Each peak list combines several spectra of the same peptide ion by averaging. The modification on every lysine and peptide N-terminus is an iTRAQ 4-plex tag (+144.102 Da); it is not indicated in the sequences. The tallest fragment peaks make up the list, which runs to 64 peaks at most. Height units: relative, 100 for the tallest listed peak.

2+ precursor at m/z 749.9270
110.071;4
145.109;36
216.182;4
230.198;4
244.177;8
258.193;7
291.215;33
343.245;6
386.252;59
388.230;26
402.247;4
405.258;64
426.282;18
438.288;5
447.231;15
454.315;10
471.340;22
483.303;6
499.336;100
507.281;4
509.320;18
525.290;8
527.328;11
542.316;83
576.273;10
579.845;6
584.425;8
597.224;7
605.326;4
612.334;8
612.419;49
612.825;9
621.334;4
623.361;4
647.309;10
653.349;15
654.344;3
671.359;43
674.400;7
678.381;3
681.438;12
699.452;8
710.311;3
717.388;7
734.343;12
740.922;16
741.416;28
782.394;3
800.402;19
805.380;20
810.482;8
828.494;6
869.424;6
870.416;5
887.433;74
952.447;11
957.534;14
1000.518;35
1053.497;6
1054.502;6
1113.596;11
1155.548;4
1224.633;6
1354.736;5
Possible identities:
* IQLLSEEHNK [0.99]
PTMs: only the fixed ones
Elemental formula: C60[13C]6H111N17[15N]2O20
Bond coverage: 9 of 9
Order not fixed by the main ion series: none
Assigned peaks: 499.336 = b3; 542.316 = y3; 887.433 = y6; 405.258 = y2; 386.252 = b2; 612.419 = b4; 671.359 = y4; 145.109 = tag ion; 1000.518 = y7; 291.215 = y1; 741.416 = parent-NH3(2+); 388.230 = y2-NH3; 471.340 = a3; 800.402 = y5; 740.922 = parent-H2O(2+); 653.349 = y4-H2O; 957.534 = b7; 681.438 = b5-H2O; 1113.596 = y8; 612.825 = y9-NH3(2+); 810.482 = b6-H2O; 584.425 = a4; 699.452 = b5; 612.334 = y9-H2O(2+); 525.290 = y3-NH3; 258.193 = b1; 828.494 = b6; 869.424 = y6-H2O; 1224.633 = y9-NH3; 870.416 = y6-H2O isotope; 621.334 = y9(2+); 230.198 = a1; 110.071 = H immonium; 654.344 = y4-H2O isotope; 782.394 = y5-H2O

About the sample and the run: Organism(s): Plasmodium falciparum. Fragmentation was carried out by HCD.